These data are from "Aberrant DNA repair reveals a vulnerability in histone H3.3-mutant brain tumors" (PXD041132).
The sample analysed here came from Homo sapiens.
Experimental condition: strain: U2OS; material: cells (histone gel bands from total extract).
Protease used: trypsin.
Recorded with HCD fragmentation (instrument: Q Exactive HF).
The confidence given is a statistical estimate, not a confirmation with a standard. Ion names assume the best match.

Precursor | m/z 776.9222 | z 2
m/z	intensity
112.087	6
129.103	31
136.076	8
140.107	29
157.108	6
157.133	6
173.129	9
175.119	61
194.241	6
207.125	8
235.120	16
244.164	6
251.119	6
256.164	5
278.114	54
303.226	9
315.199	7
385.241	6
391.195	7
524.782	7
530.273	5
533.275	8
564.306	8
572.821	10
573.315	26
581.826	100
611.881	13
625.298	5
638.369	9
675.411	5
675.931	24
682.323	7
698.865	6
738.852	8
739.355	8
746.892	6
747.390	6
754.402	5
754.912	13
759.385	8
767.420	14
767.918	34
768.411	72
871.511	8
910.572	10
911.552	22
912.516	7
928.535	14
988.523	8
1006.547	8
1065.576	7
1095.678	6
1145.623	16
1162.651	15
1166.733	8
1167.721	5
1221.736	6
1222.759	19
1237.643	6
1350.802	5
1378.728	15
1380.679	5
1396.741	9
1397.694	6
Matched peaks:
mz,ion
175.119,y1
871.511,y8
928.535,y9
1162.651,y11
581.826,y11++
638.369,y12++
278.114,b2
391.195,b3
682.323,b6
1378.728,b13
157.108,y1-H2O
524.782,y10-NH3++
1145.623,y11-NH3
572.821,y11-H2O++
573.315,y11-NH3++
767.918,parent-H2O++
768.411,parent-NH3++
207.125,internal-PH-CO
235.120,internal-PH
256.164,internal-VVG
112.087,imm. R-NH3
136.076,imm. Y
Best hit: YNIPHGPVVGSTRR (0.90)
Modified residues: none
Elemental formula: C68H109N23O19
Monoisotopic mass: 1551.8270 Da
Intensity explained: 56%
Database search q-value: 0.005
Source protein: Emerin (EMD, P50402)
Taxon: Homo sapiens
Residues the ladder does not order: Y1-N2, P4-H5, P7-R13